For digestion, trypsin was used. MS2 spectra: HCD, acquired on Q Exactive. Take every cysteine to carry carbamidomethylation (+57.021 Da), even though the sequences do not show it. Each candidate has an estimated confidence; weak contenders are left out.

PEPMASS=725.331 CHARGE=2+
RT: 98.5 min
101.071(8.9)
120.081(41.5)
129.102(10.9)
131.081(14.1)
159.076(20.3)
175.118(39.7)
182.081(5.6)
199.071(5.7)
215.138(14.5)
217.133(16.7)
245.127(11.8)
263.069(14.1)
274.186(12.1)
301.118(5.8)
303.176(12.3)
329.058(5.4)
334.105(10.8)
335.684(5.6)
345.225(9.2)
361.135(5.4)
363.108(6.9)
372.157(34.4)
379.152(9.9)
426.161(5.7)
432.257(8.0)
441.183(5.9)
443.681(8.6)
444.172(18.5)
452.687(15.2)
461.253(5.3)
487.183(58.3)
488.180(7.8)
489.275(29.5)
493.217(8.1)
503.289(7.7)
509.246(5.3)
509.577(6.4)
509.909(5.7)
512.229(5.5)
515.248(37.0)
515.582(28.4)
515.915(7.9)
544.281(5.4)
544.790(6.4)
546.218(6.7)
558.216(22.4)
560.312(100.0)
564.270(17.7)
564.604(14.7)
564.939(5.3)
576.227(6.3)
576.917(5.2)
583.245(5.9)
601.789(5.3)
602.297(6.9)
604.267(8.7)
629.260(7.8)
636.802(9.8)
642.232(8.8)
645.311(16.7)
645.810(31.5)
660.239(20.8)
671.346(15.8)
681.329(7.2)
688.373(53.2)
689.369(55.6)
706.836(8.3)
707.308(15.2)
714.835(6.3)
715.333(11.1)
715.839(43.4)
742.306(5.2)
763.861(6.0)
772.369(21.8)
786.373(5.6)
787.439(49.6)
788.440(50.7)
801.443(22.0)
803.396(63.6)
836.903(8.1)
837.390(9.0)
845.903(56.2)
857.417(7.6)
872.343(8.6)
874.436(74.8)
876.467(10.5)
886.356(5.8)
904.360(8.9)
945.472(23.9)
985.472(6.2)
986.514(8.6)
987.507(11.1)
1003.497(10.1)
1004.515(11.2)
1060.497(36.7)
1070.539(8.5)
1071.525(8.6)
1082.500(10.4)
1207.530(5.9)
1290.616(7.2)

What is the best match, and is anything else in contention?
- ELM[+15.9949]DAANEAGSAVR (confidence 99%)

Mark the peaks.
y1 175.118
a2 215.138
y2 274.186
M[+15.9949]DA internal 334.105
y3 345.225
b3-H2O 372.157
y4 432.257
b4-H2O 487.183
y5 489.275
b5-CH4SO 512.229
b5-H2O 558.216
y6 560.312
b5 576.227
y12 2+ 604.267
b6-H2O 629.260
y7-H2O 671.346
y8-NH3 786.373
y8 803.396
y9-NH3 857.417
b8-H2O 872.343
y9 874.436
y10 945.472
y11 1060.497
y12 1207.530

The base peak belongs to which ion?
The peak at m/z 560.312 is the ion y6, which here means the last 6 residues (AGSAVR), charge 1+.

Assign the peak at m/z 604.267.
m/z 604.267, ion y12 2+, the last 12 residues (MDAANEAGSAVR), charge 2+.

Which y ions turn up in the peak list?
y1, y2, y3, y4, y5, y6, y8, y9, y10, y11 and y12.